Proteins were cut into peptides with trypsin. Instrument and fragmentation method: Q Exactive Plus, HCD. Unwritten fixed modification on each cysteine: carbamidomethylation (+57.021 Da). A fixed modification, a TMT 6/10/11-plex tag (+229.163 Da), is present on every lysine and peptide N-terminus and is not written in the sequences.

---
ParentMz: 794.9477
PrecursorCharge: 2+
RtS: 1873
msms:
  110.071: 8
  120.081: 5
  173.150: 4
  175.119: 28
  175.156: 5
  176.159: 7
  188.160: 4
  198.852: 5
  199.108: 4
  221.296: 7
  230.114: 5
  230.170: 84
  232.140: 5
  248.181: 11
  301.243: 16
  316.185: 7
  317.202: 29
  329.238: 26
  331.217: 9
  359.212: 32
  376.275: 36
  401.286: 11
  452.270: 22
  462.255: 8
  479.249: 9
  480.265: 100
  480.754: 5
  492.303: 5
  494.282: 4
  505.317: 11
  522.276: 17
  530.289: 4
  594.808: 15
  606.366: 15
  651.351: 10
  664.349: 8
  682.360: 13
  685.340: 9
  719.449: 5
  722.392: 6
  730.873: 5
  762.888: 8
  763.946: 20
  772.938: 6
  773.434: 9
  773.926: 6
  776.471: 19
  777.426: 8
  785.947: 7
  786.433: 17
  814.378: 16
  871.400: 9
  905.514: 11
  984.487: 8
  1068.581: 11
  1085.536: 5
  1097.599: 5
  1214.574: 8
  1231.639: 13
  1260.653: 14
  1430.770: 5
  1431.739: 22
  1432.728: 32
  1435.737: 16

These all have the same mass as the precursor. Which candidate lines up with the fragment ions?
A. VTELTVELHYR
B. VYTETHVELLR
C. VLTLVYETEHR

B
The number of matched b and y ions is 3 for A, 11 for B and 3 for C.

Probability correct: 0.99
What each peak is: 175.119 y1 +R, 401.286 y3 +LL, 1097.599 y9, 1260.653 y10 +Y, 329.238 b1 +V, 492.303 b2 +Y, 722.392 b4 +TE, 480.754 b6++ +TH, 530.289 b7++ +V, 594.808 b8++ +E, 651.351 b9++ +L, 301.243 a1, 785.947 prec-H2O++, 786.433 prec-NH3++, 110.071 immonium H, 230.170 tag ion
Looks chimeric with: EYYEGLTEK/2 at m/z 795.43, with 376.275 y1, 505.317 y2, 522.276 b2, 606.366 y3, 685.340 b3, 719.449 y4, 776.471 y5, 814.378 b4, 871.400 b5, 905.514 y6, 984.487 b6, 1068.581 y7, 1085.536 b7, 1214.574 b8, 1231.639 y8